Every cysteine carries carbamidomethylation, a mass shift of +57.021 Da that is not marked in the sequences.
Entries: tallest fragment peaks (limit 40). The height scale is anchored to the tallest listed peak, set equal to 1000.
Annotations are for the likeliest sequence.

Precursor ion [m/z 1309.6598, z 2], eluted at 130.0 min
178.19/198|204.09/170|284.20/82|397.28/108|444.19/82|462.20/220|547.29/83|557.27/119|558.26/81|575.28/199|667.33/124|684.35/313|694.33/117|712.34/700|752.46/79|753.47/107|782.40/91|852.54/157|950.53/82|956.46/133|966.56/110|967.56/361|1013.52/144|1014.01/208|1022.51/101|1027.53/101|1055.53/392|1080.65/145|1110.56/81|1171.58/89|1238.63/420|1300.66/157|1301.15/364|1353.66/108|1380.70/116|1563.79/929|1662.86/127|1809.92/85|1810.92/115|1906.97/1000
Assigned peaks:
1110.56	y9
1238.63	y10
1353.66	y11
1563.79	y13
782.40	y13^2
1662.86	y14
1809.92	y15
1906.97	y16
1022.51	y17^2
462.20	b4
575.28	b5
712.34	b6
956.46	b8
1055.53	b9
1380.70	b12
1013.52	y17-H2O^2
1014.01	y17-NH3^2
444.19	b4-H2O
557.27	b5-H2O
558.26	b5-NH3
694.33	b6-H2O
547.29	a5
684.35	a6
1300.66	precursor-H2O^2
1301.15	precursor-NH3^2
1810.92	y15+i
Top candidate: EFANIHPFVPLDQAQGYQQLFR
Estimated probability: 90%
Mods: none
Monoisotopic mass: 2617.3078 Da
Mass error: -1.0 ppm
Bond coverage: 9 of 21
Protein: Glycine dehydrogenase (decarboxylating), mitochondrial (GLDC, P23378)
Location: 575-596
Order not fixed by the main ion series: E1-N4, P10-L11, A14-R22

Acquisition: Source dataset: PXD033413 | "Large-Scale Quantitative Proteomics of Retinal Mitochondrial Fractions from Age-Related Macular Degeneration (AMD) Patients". The sample under study is from Homo sapiens. The proteins were cleaved with trypsin. MS/MS acquired on Orbitrap Fusion Lumos.